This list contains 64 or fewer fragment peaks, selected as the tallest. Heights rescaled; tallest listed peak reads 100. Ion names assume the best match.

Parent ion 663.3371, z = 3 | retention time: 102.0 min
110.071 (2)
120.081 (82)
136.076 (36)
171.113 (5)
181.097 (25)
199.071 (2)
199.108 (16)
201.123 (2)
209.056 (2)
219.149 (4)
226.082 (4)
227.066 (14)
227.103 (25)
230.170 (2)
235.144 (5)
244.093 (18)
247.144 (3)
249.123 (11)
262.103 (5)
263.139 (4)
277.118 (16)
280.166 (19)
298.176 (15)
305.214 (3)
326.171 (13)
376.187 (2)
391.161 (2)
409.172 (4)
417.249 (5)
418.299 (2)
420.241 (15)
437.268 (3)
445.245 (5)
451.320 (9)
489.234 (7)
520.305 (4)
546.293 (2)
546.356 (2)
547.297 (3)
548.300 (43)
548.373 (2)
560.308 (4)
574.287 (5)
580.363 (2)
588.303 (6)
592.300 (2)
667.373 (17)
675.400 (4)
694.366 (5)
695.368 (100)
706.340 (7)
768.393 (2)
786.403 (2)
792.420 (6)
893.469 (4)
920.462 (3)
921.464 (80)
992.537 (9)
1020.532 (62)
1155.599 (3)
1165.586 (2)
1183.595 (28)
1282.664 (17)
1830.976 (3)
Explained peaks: 262.103 [y2 +EN] | 409.172 [y3 +F] | 706.340 [y6 +PTV] | 420.241 [b1 +(tmtpro)-D] | 548.300 [b2 +Q] | 695.368 [b3 +F] | 792.420 [b4 +P] | 921.464 [b5 +E] | 1020.532 [b6 +V] | 1183.595 [b7 +Y] | 1282.664 [b8 +V] | 244.093 [y2-H2O] | 391.161 [y3-H2O] | 1165.586 [b7-H2O] | 520.305 [a2] | 667.373 [a3] | 893.469 [a5] | 992.537 [a6] | 1155.599 [a7] | 171.113 [int(PT-CO)] | 181.097 [int(PT-H2O)] | 199.108 [int(PT)] | 201.123 [int(TV)] | 219.149 [int(VF-CO)] | 227.103 [int(PE)] | 235.144 [int(VY-CO)] | 247.144 [int(VF)] | 249.123 [int(FE-CO)] | 263.139 [int(VY)] | 277.118 [int(FE)] | 280.166 [int(VPT-H2O)] | 298.176 [int(VPT)] | 326.171 [int(PEV)] | 376.187 [int(VFE)] | 445.245 [int(PTVF)] | 489.234 [int(PEVY)] | 574.287 [int(PTVFE)] | 588.303 [int(PEVYV)] | 120.081 [immonium F] | 136.076 [immonium Y] | 305.214 [tag ion]
Candidate: (tmtpro)-DQFPEVYVPTVFEN [0.99]
Mods: a TMTpro tag on the N-terminus
Molecular formula: C87[13C]7H135N17[15N]2O28
Monoisotopic mass: 1986.9899 Da
Explained intensity: 90%
Cleavages seen: 10 of 13
Neutral mass: 1986.989 Da

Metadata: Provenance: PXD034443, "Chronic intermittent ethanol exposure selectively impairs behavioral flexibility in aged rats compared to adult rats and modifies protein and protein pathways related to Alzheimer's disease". Sample organism: Rattus norvegicus. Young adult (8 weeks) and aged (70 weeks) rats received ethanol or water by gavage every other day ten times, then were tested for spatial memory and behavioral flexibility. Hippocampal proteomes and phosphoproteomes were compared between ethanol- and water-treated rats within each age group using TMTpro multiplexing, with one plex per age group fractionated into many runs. Experimental condition: material: hippocampus; time: young adult (8 weeks old at start); tmt mix: ethanol gavage and water gavage rats; fraction: 20. Proteolytic enzyme: trypsin. Data acquired on Q Exactive HF.